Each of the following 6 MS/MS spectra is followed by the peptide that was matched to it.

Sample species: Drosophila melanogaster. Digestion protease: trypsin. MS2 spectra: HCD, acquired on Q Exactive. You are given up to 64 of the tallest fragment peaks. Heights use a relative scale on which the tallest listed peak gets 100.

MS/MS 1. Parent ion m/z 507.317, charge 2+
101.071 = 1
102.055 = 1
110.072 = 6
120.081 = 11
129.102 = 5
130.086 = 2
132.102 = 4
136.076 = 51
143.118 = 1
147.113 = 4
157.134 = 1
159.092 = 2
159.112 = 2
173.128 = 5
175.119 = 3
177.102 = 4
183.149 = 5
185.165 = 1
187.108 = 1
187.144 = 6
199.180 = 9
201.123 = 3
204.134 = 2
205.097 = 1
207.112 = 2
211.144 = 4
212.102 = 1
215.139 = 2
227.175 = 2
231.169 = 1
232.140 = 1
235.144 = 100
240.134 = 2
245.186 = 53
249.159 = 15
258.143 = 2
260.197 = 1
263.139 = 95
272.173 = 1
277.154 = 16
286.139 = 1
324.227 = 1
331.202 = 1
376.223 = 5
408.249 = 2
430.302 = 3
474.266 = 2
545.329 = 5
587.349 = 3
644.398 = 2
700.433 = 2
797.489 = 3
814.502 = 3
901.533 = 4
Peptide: TIPLILEGR via the M+2 peak, 85%
Chemical formula: C46H82N12O13 | Explained intensity: 5% | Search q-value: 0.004 | Observed mass: 1012.619 Da (M+2 peak) | Order not fixed by the main ion series: T1-I2, L6-E7
Peak identities:
101.071 = 1 <?>
102.055 = 1 <imm E>
110.072 = 6 <?>
120.081 = 11 <?>
129.102 = 5 <?>
130.086 = 2 <?>
132.102 = 4 <?>
136.076 = 51 <?>
143.118 = 1 <?>
147.113 = 4 <?>
157.134 = 1 <?>
159.092 = 2 <?>
159.112 = 2 <?>
173.128 = 5 <?>
175.119 = 3 <y1>
177.102 = 4 <?>
183.149 = 5 <?>
185.165 = 1 <?>
187.108 = 1 <?>
187.144 = 6 <a2>
199.180 = 9 <?>
201.123 = 3 <?>
204.134 = 2 <?>
205.097 = 1 <?>
207.112 = 2 <?>
211.144 = 4 <?>
212.102 = 1 <?>
215.139 = 2 <b2>
227.175 = 2 <?>
231.169 = 1 <?>
232.140 = 1 <y2>
235.144 = 100 <?>
240.134 = 2 <?>
245.186 = 53 <?>
249.159 = 15 <?>
258.143 = 2 <?>
260.197 = 1 <?>
263.139 = 95 <?>
272.173 = 1 <?>
277.154 = 16 <?>
286.139 = 1 <?>
324.227 = 1 <?>
331.202 = 1 <?>
376.223 = 5 <?>
408.249 = 2 <?>
430.302 = 3 <?>
474.266 = 2 <y4>
545.329 = 5 <?>
587.349 = 3 <y5>
644.398 = 2 <?>
700.433 = 2 <y6>
797.489 = 3 <y7>
814.502 = 3 <?>
901.533 = 4 <?>

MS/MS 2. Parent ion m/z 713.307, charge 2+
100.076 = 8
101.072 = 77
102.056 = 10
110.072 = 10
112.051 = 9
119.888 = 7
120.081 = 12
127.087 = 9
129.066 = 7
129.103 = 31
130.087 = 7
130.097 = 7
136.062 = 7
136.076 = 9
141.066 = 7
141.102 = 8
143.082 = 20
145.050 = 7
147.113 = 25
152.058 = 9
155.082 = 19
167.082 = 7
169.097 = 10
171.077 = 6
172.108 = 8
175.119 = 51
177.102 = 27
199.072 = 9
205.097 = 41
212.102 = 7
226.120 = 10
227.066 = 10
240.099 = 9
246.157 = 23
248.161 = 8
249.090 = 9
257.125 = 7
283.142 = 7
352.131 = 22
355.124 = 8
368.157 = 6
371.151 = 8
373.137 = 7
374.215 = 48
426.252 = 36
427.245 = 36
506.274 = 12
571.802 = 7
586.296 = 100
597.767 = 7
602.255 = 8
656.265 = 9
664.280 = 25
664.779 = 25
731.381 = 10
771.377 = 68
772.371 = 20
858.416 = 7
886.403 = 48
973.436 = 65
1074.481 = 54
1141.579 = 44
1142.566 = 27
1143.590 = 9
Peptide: GFM[+15.9949]TSN[+0.9840]GQPDQAR, 99%
Chemical formula: C57H88N18O23S | Explained intensity: 53% | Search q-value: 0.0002 | Observed mass: 1424.599 Da | Order not fixed by the main ion series: G1-F2, G7-Q8, P9-D10
Peak identities:
100.076 = 8 <?>
101.072 = 77 <imm Q>
102.056 = 10 <?>
110.072 = 10 <?>
112.051 = 9 <?>
119.888 = 7 <?>
120.081 = 12 <imm F>
127.087 = 9 <?>
129.066 = 7 <?>
129.103 = 31 <?>
130.087 = 7 <?>
130.097 = 7 <?>
136.062 = 7 <?>
136.076 = 9 <?>
141.066 = 7 <?>
141.102 = 8 <?>
143.082 = 20 <?>
145.050 = 7 <?>
147.113 = 25 <?>
152.058 = 9 <?>
155.082 = 19 <?>
167.082 = 7 <?>
169.097 = 10 <?>
171.077 = 6 <?>
172.108 = 8 <?>
175.119 = 51 <y1>
177.102 = 27 <a2>
199.072 = 9 <?>
205.097 = 41 <b2>
212.102 = 7 <?>
226.120 = 10 <QP internal>
227.066 = 10 <?>
240.099 = 9 <?>
246.157 = 23 <y2>
248.161 = 8 <?>
249.090 = 9 <M[+15.9949]T internal>
257.125 = 7 <?>
283.142 = 7 <GQP internal>
352.131 = 22 <b3>
355.124 = 8 <?>
368.157 = 6 <?>
371.151 = 8 <?>
373.137 = 7 <?>
374.215 = 48 <y3>
426.252 = 36 <?>
427.245 = 36 <?>
506.274 = 12 <?>
571.802 = 7 <?>
586.296 = 100 <y5>
597.767 = 7 <?>
602.255 = 8 <y11-H2O²⁺>
656.265 = 9 <?>
664.280 = 25 <?>
664.779 = 25 <?>
731.381 = 10 <?>
771.377 = 68 <y7>
772.371 = 20 <?>
858.416 = 7 <?>
886.403 = 48 <y8>
973.436 = 65 <y9>
1074.481 = 54 <y10>
1141.579 = 44 <?>
1142.566 = 27 <?>
1143.590 = 9 <?>

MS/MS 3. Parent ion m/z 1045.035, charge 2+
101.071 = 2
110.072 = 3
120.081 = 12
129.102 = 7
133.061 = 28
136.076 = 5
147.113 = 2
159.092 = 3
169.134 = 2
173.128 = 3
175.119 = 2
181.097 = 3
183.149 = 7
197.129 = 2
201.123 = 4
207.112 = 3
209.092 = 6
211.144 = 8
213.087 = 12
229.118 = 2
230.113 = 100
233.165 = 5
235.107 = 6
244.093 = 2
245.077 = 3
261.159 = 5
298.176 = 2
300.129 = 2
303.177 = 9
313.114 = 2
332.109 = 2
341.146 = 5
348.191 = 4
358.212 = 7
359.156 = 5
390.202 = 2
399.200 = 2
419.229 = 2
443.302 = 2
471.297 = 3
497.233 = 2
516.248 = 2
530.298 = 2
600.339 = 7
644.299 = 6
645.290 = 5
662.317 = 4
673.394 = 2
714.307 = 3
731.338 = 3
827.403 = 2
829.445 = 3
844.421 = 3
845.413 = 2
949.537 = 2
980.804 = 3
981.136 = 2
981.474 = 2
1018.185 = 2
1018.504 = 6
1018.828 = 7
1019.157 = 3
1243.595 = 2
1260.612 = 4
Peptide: SFLANESIVNNAPIFIEPN, 90%
Chemical formula: C95H145N23O30 | Explained intensity: 72% | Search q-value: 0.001 | Observed mass: 2088.055 Da | Order not fixed by the main ion series: S1-F2, N5-E6, S7-A12, P13-I16
Peak identities:
101.071 = 2 <?>
110.072 = 3 <?>
120.081 = 12 <imm F>
129.102 = 7 <?>
133.061 = 28 <y1>
136.076 = 5 <?>
147.113 = 2 <?>
159.092 = 3 <?>
169.134 = 2 <?>
173.128 = 3 <SI-CO internal>
175.119 = 2 <?>
181.097 = 3 <?>
183.149 = 7 <PI-CO internal>
197.129 = 2 <?>
201.123 = 4 <SI internal>
207.112 = 3 <a2>
209.092 = 6 <?>
211.144 = 8 <PI internal>
213.087 = 12 <y2-NH3>
229.118 = 2 <?>
230.113 = 100 <y2>
233.165 = 5 <FL-CO internal>
235.107 = 6 <b2>
244.093 = 2 <NE internal>
245.077 = 3 <?>
261.159 = 5 <FL internal>
298.176 = 2 <?>
300.129 = 2 <NNA internal>
303.177 = 9 <?>
313.114 = 2 <?>
332.109 = 2 <?>
341.146 = 5 <y3-H2O>
348.191 = 4 <b3>
358.212 = 7 <PIF internal>
359.156 = 5 <y3>
390.202 = 2 <FIE internal>
399.200 = 2 <VNNA internal>
419.229 = 2 <b4>
443.302 = 2 <?>
471.297 = 3 <PIFI internal>
497.233 = 2 <?>
516.248 = 2 <b5-NH3>
530.298 = 2 <?>
600.339 = 7 <PIFIE internal>
644.299 = 6 <b6-H2O>
645.290 = 5 <b6-NH3>
662.317 = 4 <b6>
673.394 = 2 <?>
714.307 = 3 <?>
731.338 = 3 <b7-H2O>
827.403 = 2 <?>
829.445 = 3 <y7>
844.421 = 3 <b8-H2O>
845.413 = 2 <?>
949.537 = 2 <?>
980.804 = 3 <?>
981.136 = 2 <?>
981.474 = 2 <?>
1018.185 = 2 <?>
1018.504 = 6 <?>
1018.828 = 7 <?>
1019.157 = 3 <?>
1243.595 = 2 <b12-NH3>
1260.612 = 4 <b12>

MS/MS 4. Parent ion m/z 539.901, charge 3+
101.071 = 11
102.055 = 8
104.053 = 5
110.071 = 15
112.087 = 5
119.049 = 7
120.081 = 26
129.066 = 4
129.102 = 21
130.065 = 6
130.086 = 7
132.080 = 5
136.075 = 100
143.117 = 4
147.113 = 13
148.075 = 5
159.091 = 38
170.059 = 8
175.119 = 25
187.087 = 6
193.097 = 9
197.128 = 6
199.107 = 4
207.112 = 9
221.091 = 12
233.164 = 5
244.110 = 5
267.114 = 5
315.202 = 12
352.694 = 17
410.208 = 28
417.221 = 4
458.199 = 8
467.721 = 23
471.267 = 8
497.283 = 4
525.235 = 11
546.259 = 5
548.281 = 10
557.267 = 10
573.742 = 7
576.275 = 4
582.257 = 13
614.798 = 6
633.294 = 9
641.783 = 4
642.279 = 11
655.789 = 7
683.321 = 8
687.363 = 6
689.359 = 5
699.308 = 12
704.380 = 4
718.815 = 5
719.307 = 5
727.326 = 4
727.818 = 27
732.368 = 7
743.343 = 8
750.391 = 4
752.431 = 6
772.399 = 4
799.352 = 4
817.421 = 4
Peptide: YGSFNN[+0.9840]DDRPFER, 95%
Chemical formula: C70H96N20O25 | Explained intensity: 52% | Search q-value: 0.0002 | Observed mass: 1616.681 Da | Order not fixed by the main ion series: P10-E12
Peak identities:
101.071 = 11 <?>
102.055 = 8 <imm E>
104.053 = 5 <?>
110.071 = 15 <?>
112.087 = 5 <imm R-NH3>
119.049 = 7 <?>
120.081 = 26 <imm F>
129.066 = 4 <?>
129.102 = 21 <?>
130.065 = 6 <?>
130.086 = 7 <?>
132.080 = 5 <?>
136.075 = 100 <imm Y>
143.117 = 4 <?>
147.113 = 13 <?>
148.075 = 5 <?>
159.091 = 38 <?>
170.059 = 8 <?>
175.119 = 25 <y1>
187.087 = 6 <?>
193.097 = 9 <a2>
197.128 = 6 <?>
199.107 = 4 <?>
207.112 = 9 <?>
221.091 = 12 <b2>
233.164 = 5 <?>
244.110 = 5 <?>
267.114 = 5 <?>
315.202 = 12 <?>
352.694 = 17 <y5²⁺>
410.208 = 28 <y6²⁺>
417.221 = 4 <?>
458.199 = 8 <?>
467.721 = 23 <y7²⁺>
471.267 = 8 <?>
497.283 = 4 <?>
525.235 = 11 <y8²⁺>
546.259 = 5 <?>
548.281 = 10 <y4>
557.267 = 10 <?>
573.742 = 7 <y9-NH3²⁺>
576.275 = 4 <?>
582.257 = 13 <y9²⁺>
614.798 = 6 <?>
633.294 = 9 <?>
641.783 = 4 <?>
642.279 = 11 <?>
655.789 = 7 <y10²⁺>
683.321 = 8 <?>
687.363 = 6 <y5-NH3>
689.359 = 5 <?>
699.308 = 12 <y11²⁺>
704.380 = 4 <y5>
718.815 = 5 <y12-H2O²⁺>
719.307 = 5 <y12-NH3²⁺>
727.326 = 4 <?>
727.818 = 27 <y12²⁺>
732.368 = 7 <?>
743.343 = 8 <?>
750.391 = 4 <?>
752.431 = 6 <?>
772.399 = 4 <?>
799.352 = 4 <?>
817.421 = 4 <?>

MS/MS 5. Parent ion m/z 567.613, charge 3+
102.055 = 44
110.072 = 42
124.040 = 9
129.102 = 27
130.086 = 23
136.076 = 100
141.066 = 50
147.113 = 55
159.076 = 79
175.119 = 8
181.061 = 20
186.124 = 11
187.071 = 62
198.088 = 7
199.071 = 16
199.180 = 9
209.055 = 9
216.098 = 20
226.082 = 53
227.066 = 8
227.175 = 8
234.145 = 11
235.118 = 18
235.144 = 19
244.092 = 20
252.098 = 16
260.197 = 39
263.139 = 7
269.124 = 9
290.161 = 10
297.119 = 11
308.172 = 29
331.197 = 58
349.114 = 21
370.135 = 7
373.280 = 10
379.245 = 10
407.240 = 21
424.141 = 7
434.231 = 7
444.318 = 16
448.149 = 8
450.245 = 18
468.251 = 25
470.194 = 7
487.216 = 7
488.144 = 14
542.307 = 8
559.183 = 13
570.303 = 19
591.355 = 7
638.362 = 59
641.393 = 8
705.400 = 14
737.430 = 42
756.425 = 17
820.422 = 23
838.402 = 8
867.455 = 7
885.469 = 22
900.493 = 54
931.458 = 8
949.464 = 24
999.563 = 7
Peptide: ENAN[+0.9840]GTNVYVGIHPSK, 85% or ENANGTN[+0.9840]VYVGIHPSK, 15%
Same sequence; the site is what is uncertain.
Chemical formula: C73H113N21O26 | Explained intensity: 68% | Observed mass: 1699.817 Da | Order not fixed by the main ion series: E1-N2, A3-N7, G11-I12
Peak identities, assuming the first:
102.055 = 44 <a1>
110.072 = 42 <imm H>
124.040 = 9 <?>
129.102 = 27 <y1-H2O>
130.086 = 23 <y1-NH3>
136.076 = 100 <imm Y>
141.066 = 50 <GT-H2O internal>
147.113 = 55 <y1>
159.076 = 79 <GT internal>
175.119 = 8 <?>
181.061 = 20 <?>
186.124 = 11 <?>
187.071 = 62 <AN[+0.9840] internal>
198.088 = 7 <?>
199.071 = 16 <?>
199.180 = 9 <?>
209.055 = 9 <?>
216.098 = 20 <a2>
226.082 = 53 <b2-H2O>
227.066 = 8 <b2-NH3>
227.175 = 8 <?>
234.145 = 11 <y2>
235.118 = 18 <HP internal>
235.144 = 19 <VY-CO internal>
244.092 = 20 <b2>
252.098 = 16 <?>
260.197 = 39 <?>
263.139 = 7 <VY internal>
269.124 = 9 <?>
290.161 = 10 <?>
297.119 = 11 <b3-H2O>
308.172 = 29 <GIH internal>
331.197 = 58 <y3>
349.114 = 21 <?>
370.135 = 7 <?>
373.280 = 10 <?>
379.245 = 10 <?>
407.240 = 21 <VGIH internal>
424.141 = 7 <?>
434.231 = 7 <?>
444.318 = 16 <?>
448.149 = 8 <?>
450.245 = 18 <y4-H2O>
468.251 = 25 <y4>
470.194 = 7 <?>
487.216 = 7 <?>
488.144 = 14 <?>
542.307 = 8 <?>
559.183 = 13 <?>
570.303 = 19 <?>
591.355 = 7 <?>
638.362 = 59 <y6>
641.393 = 8 <?>
705.400 = 14 <?>
737.430 = 42 <y7>
756.425 = 17 <?>
820.422 = 23 <?>
838.402 = 8 <?>
867.455 = 7 <?>
885.469 = 22 <?>
900.493 = 54 <y8>
931.458 = 8 <?>
949.464 = 24 <?>
999.563 = 7 <y9>

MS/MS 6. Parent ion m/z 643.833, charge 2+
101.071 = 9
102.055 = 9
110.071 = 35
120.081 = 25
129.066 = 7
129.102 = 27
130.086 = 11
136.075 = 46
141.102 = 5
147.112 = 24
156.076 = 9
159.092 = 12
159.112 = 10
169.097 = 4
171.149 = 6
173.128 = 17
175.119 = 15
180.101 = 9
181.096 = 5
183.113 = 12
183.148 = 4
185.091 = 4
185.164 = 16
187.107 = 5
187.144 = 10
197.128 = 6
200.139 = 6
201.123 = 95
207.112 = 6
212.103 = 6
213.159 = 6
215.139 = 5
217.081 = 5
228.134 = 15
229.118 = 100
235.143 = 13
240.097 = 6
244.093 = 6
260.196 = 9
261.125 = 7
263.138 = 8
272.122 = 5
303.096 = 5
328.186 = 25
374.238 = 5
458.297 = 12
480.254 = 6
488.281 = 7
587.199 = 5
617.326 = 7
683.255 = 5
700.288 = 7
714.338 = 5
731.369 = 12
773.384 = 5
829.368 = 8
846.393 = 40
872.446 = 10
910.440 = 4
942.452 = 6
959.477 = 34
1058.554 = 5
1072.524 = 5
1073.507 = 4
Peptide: DLVLN[+0.9840]NENNIK, 85% or DLVLNN[+0.9840]ENNIK, 15%
Same sequence; the site is what is uncertain.
Chemical formula: C54H91N15O21 | Explained intensity: 56% | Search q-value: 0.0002 | Observed mass: 1285.651 Da | Order not fixed by the main ion series: D1-L2
Peak identities, assuming the first:
101.071 = 9 <?>
102.055 = 9 <imm E>
110.071 = 35 <?>
120.081 = 25 <?>
129.066 = 7 <?>
129.102 = 27 <y1-H2O>
130.086 = 11 <y1-NH3>
136.075 = 46 <?>
141.102 = 5 <?>
147.112 = 24 <y1>
156.076 = 9 <?>
159.092 = 12 <?>
159.112 = 10 <?>
169.097 = 4 <?>
171.149 = 6 <?>
173.128 = 17 <?>
175.119 = 15 <?>
180.101 = 9 <?>
181.096 = 5 <?>
183.113 = 12 <?>
183.148 = 4 <?>
185.091 = 4 <?>
185.164 = 16 <LV-CO internal>
187.107 = 5 <?>
187.144 = 10 <?>
197.128 = 6 <?>
200.139 = 6 <NI-CO internal>
201.123 = 95 <a2>
207.112 = 6 <?>
212.103 = 6 <?>
213.159 = 6 <LV internal>
215.139 = 5 <?>
217.081 = 5 <?>
228.134 = 15 <NI internal>
229.118 = 100 <b2>
235.143 = 13 <?>
240.097 = 6 <?>
244.093 = 6 <NE internal>
260.196 = 9 <y2>
261.125 = 7 <?>
263.138 = 8 <?>
272.122 = 5 <?>
303.096 = 5 <?>
328.186 = 25 <b3>
374.238 = 5 <y3>
458.297 = 12 <?>
480.254 = 6 <?>
488.281 = 7 <y4>
587.199 = 5 <?>
617.326 = 7 <y5>
683.255 = 5 <?>
700.288 = 7 <?>
714.338 = 5 <y6-NH3>
731.369 = 12 <y6>
773.384 = 5 <?>
829.368 = 8 <y7-NH3>
846.393 = 40 <y7>
872.446 = 10 <?>
910.440 = 4 <?>
942.452 = 6 <y8-NH3>
959.477 = 34 <y8>
1058.554 = 5 <y9>
1072.524 = 5 <?>
1073.507 = 4 <?>